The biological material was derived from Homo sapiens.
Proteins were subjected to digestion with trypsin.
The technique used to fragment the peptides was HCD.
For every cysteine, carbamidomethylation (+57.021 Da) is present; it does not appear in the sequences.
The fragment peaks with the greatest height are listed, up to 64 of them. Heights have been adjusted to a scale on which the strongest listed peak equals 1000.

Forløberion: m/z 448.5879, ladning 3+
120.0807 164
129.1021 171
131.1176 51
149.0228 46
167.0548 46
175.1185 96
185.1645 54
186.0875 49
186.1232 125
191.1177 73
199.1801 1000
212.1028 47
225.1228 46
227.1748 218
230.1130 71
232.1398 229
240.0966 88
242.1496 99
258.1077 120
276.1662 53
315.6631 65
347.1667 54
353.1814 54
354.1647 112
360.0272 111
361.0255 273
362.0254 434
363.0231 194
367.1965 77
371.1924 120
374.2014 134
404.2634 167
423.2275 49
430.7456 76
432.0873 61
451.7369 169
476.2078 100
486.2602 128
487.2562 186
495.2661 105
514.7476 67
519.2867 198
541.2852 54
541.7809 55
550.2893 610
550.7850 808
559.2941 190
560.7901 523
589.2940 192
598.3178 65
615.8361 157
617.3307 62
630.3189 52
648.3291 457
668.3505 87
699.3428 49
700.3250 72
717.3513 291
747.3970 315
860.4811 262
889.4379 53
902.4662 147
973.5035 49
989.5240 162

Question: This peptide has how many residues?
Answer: Number of residues: 11.

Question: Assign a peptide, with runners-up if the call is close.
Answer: LLQELVEDKTR
Assignment confidence: 99%

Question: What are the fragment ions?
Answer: y1 (175.1185); a2 (199.1801); b2 (227.1748); internal-QE-CO (230.1130); internal-QE-H2O (240.0966); internal-LQ (242.1496); internal-QE (258.1077); y2 (276.1662); y5-H2O++ (315.6631); internal-LQE-H2O (353.1814); internal-LQE (371.1924); y6++ (374.2014); y3 (404.2634); y7++ (430.7456); y8-H2O++ (486.2602); y8++ (495.2661); y4 (519.2867); y9-H2O++ (550.2893); y9-NH3++ (550.7850); y9++ (559.2941); y10++ (615.8361); y5-H2O (630.3189); y5 (648.3291); y6 (747.3970); y7 (860.4811); y8 (989.5240)

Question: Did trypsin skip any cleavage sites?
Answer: 1, C-terminal to K9.

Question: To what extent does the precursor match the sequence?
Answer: Error -2.8 ppm vs. calculated m/z 448.5892.

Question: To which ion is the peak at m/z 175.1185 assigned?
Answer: Ion y1 is the peak at m/z 175.1185: the last residue (R), charge 1+.

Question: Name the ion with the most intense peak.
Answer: The peak at m/z 199.1801 belongs to a2, i.e. the first 2 residues (LL), charge 1+, minus CO.